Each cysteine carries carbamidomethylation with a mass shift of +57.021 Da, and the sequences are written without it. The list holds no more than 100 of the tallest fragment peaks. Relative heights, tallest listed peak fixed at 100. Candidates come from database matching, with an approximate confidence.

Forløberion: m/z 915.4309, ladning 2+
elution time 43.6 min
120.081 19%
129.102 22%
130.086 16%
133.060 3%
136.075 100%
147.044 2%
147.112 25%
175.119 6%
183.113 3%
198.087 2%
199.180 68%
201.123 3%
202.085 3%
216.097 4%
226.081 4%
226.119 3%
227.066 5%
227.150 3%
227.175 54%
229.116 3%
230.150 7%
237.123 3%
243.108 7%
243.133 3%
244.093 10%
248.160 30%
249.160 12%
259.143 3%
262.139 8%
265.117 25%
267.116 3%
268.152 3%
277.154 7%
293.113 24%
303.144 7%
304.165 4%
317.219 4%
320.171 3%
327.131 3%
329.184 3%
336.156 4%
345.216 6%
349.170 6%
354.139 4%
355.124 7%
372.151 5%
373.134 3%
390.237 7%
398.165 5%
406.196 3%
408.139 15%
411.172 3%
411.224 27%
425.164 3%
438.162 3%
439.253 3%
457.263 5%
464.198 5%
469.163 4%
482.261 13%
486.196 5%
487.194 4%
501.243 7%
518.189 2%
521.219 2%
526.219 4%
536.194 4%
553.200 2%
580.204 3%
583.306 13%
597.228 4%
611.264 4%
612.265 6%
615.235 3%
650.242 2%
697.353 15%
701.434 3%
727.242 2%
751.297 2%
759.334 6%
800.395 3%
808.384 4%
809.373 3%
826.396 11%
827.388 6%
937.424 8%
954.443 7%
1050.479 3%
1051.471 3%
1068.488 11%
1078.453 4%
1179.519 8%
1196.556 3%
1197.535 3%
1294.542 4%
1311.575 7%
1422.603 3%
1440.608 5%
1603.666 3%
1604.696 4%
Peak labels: 147.112 (y1+) | 248.160 (y2+) | 411.224 (y3+) | 482.261 (y4+) | 583.306 (y5+) | 697.353 (y6+) | 826.396 (y7+) | 954.443 (y8+) | 1068.488 (y9+) | 1196.556 (y10+) | 1311.575 (y11+) | 1440.608 (y12+) | 1603.666 (y13+) | 227.175 (b2+) | 390.237 (b3+) | 129.102 (y1-H2O+) | 130.086 (y1-NH3+) | 230.150 (y2-H2O+) | 808.384 (y7-H2O+) | 809.373 (y7-NH3+) | 937.424 (y8-NH3+) | 1050.479 (y9-H2O+) | 1051.471 (y9-NH3+) | 1179.519 (y10-NH3+) | 1294.542 (y11-NH3+) | 1422.603 (y12-H2O+) | 199.180 (a2+) | 198.087 (int(NT-H2O)) | 216.097 (int(NT)) | 237.123 (int(YT-CO)) | 243.108 (int(QN)) | 244.093 (int(DQ)) | 249.160 (int(LY-CO)) | 265.117 (int(YT)) | 277.154 (int(LY)) | 293.113 (int(YE)) | 336.156 (int(TAY)) | 354.139 (int(NQE-H2O)) | 355.124 (int(EDQ-H2O)) | 372.151 (int(NQE)) | 373.134 (int(EDQ)) | 406.196 (int(LYE)) | 408.139 (int(YED)) | 486.196 (int(DQNQ)) | 521.219 (int(LYED)) | 536.194 (int(YEDQ)) | 136.075 (Y immonium)
Peptide matches:
1. LLYEDQNQENTAYTK: firm, 99%
PTMs: none
Monoisotopic mass: 1828.8479 Da
Bond coverage: 13 of 14
Source protein: GNAT-family acetyltransferase (PMI1838, B4EZS6)
Residues: 121-135
Organism: Proteus mirabilis

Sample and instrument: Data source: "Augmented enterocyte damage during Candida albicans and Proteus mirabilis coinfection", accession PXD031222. Species in the dataset: Candida albicans and Proteus mirabilis HI4320. Sample conditions: strain: HI4320; medium: KBM cell culture medium; treatment: none (unconditioned medium); time: 5 h. Peptides were produced with trypsin as the protease. Spectra were acquired on Q Exactive HF.